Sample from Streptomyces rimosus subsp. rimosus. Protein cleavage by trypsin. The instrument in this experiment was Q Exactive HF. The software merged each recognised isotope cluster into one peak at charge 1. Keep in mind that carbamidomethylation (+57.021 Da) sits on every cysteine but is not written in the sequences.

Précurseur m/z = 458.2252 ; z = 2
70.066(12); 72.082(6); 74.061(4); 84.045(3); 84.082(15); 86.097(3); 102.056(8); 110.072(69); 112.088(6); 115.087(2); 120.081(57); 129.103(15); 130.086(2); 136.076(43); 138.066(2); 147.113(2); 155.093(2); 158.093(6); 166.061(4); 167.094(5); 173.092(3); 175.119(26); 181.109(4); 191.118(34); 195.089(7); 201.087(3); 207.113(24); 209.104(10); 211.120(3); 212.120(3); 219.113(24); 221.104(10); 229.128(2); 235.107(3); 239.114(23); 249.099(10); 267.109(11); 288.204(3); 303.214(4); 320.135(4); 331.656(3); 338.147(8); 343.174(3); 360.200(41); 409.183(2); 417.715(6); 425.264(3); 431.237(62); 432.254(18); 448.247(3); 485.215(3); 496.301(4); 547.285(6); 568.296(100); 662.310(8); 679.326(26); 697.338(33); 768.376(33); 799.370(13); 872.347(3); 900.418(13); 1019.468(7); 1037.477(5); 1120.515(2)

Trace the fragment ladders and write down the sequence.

In neutral form, the 2+ precursor at m/z 458.2252 has a mass of 914.436 Da.

Reading the y ions from the C-terminus, with water plus a proton (19.018) as the start:
y1 175.119: +156.101 = R
y? 360.200: +185.081 = tentatively A + N, or G + Q, order unknown
y? 431.237: +71.037 = A
y? 568.296: +137.059 = H
y? 697.338: +129.042 = E
y? 768.376: +71.038 = A
Mass difference, last y ion to MH+: 147.07 = F

b-ion ladder, read starting at the N-terminus, from a single proton (1.007):
b2 219.113: +218.106 = tentatively A + F, order unknown
b4 485.215: +266.102 = tentatively E + H, order unknown

These singly charged ions give only part of the sequence: FAEHA[185.081]R.

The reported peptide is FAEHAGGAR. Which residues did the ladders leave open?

185.081: GGA, 185.080 by calculation
Its calculated mass is 914.436 Da, and the precursor gives 914.436.

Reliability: 99%
Explained peaks: imm(E-H2O) (84.045), imm(E) (102.056), imm(H) (110.072), imm(R-NH3) (112.088), imm(F) (120.081), y(1)-NH3 (158.093), int. AE-CO (173.092), y(1) (175.119), int. HA-CO (181.109), a(2) (191.118), int. AE (201.087), int. HA (209.104), b(2) (219.113), y(2)-NH3 (229.128), int. EH-CO (239.114), int. EH-H2O (249.099), int. EH (267.109), int. AEH-H2O (320.135), int. AEH (338.147), y(4)-NH3 (343.174), y(4) (360.200), int. AEHA (409.183), y(5) (431.237), b(4) (485.215), y(6) (568.296), y(7)-H2O (679.326), y(7) (697.338), y(8) (768.376)